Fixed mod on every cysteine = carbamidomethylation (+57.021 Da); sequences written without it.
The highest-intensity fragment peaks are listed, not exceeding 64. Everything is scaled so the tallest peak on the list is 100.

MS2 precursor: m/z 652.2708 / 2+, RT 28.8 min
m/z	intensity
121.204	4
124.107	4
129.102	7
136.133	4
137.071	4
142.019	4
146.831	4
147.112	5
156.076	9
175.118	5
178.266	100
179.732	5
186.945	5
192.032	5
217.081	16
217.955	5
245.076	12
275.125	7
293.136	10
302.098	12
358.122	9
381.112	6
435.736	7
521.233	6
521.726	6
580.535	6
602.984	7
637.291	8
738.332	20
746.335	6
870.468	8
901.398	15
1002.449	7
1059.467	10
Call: DEGTYTCALHH, probability 99%
PTMs: only the fixed ones
Theoretical neutral mass: 1302.5299 Da
Precursor error: -2.2 ppm
Intensity explained: 38%
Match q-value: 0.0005
Cleavage: one end was not made by the enzyme
Fragment annotation:
156.076: y1
217.081: a2
245.076: b2
275.125: y2-H2O
293.136: y2
302.098: b3
521.233: y9-H2O^2
637.291: y5
738.332: y6
901.398: y7
1002.449: y8
1059.467: y9

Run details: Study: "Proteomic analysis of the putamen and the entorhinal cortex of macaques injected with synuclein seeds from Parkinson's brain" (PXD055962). Baboons were injected in the striatum with small or large alpha-synuclein proteopathic seeds purified from Parkinson's disease brains to study prion-like spreading in primates. Proteomics of the putamen (local) and entorhinal cortex (distant) was performed to assess temporal and spatial responses to seed injection. Sample details: organism: Papio (baboon). The protein sample was treated with trypsin for digestion. Measured on Orbitrap Fusion Lumos (HCD).